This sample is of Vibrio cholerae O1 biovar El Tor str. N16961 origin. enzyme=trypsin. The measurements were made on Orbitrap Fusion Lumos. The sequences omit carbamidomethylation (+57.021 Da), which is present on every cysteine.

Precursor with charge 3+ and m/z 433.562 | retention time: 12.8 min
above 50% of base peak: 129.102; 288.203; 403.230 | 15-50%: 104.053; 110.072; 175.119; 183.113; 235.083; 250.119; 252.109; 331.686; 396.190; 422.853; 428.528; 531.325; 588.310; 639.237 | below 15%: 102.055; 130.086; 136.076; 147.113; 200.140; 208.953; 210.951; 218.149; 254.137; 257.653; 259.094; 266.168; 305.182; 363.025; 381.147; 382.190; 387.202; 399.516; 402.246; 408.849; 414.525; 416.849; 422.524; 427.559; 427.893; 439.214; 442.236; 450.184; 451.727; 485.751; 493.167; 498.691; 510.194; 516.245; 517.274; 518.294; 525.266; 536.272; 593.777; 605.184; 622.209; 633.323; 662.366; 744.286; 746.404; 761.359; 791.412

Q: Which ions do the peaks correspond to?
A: imm H (110.072); y1-H2O+ (129.102); y1-NH3+ (130.086); y1+ (147.113); a2+ (200.140); y2+ (218.149); y3+ (305.182); b7-H2O++ (382.190); precursor-H2O+++ (427.559); precursor-H2O+++ 13C (427.893); b8-H2O++ (439.214); y8++ (442.236); y9++ (485.751); y5+ (518.294); y10++ (536.272); y6+ (633.323); y7+ (746.404)

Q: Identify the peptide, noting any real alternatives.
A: QVTSHLDNVSAK (0.99)
Looks chimeric with: NHEEEMKDLR, 3+, precursor 434.20. Ions: y1+ (175.119); b2+ (252.109); y2+ (288.203); y3+ (403.230); b4+ (510.194); y4+ (531.325); b5+ (639.237); y5+ (662.366); y6+ (791.412)